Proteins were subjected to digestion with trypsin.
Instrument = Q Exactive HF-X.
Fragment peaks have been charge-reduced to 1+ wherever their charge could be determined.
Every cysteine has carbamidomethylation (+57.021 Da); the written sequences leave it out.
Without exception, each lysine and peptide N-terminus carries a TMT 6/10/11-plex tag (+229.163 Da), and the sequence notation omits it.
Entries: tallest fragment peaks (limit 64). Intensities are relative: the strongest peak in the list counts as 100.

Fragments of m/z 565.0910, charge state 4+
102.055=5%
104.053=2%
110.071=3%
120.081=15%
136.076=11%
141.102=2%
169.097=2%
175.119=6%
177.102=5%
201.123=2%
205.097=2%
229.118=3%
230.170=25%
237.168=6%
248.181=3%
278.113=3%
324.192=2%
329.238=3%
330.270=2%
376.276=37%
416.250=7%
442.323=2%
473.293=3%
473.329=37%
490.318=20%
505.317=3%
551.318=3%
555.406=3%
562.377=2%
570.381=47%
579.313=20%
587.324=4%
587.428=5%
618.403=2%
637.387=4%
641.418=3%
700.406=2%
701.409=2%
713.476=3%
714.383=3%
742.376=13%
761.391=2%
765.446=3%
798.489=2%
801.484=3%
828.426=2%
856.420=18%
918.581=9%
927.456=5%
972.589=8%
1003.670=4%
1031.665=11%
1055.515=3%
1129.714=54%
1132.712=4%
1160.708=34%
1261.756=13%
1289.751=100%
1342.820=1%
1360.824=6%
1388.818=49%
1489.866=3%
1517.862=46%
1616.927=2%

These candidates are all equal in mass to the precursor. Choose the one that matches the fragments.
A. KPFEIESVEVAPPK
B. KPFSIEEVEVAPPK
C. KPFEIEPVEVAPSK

Answer: B

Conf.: 99%
What each peak is: {"102.055": "immonium E", "120.081": "immonium F", "141.102": "internal-AP-CO", "169.097": "internal-AP", "201.123": "internal-SI", "229.118": "internal-EV", "230.170": "whole tag", "237.168": "y2²⁺", "376.276": "y1", "473.329": "y2", "570.381": "y3", "587.428": "b1", "641.418": "y4", "918.581": "b4", "1003.670": "a5", "1031.665": "b5", "1132.712": "a6", "1160.708": "b6", "1261.756": "a7", "1289.751": "b7", "1360.824": "a8", "1388.818": "b8", "1489.866": "a9", "1517.862": "b9", "1616.927": "b10"}